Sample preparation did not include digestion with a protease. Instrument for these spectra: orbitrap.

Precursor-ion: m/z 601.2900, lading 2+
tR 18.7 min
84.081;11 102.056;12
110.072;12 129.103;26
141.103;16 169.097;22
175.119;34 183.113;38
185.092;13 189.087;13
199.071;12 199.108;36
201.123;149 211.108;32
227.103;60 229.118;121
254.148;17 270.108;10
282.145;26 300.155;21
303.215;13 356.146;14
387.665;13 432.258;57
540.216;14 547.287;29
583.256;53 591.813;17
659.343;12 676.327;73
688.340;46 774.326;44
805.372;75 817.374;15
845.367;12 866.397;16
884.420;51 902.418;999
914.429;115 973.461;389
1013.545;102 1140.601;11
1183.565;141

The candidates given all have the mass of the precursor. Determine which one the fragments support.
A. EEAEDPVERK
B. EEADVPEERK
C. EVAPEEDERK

C

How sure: 0.99
Peaks accounted for: 303.22 = y(2), 432.26 = y(3), 547.29 = y(4), 676.33 = y(5), 805.37 = y(6), 902.42 = y(7), 973.46 = y(8), 229.12 = b(2), 300.16 = b(3), 129.10 = y(1)-H2O, 884.42 = y(7)-H2O, 211.11 = b(2)-H2O, 282.15 = b(3)-H2O, 102.06 = a(1), 201.12 = a(2), 141.10 = int(AP-CO), 169.10 = int(AP), 199.11 = int(PE-CO), 227.10 = int(PE), 356.15 = int(PEE), 84.08 = K-NH3 immonium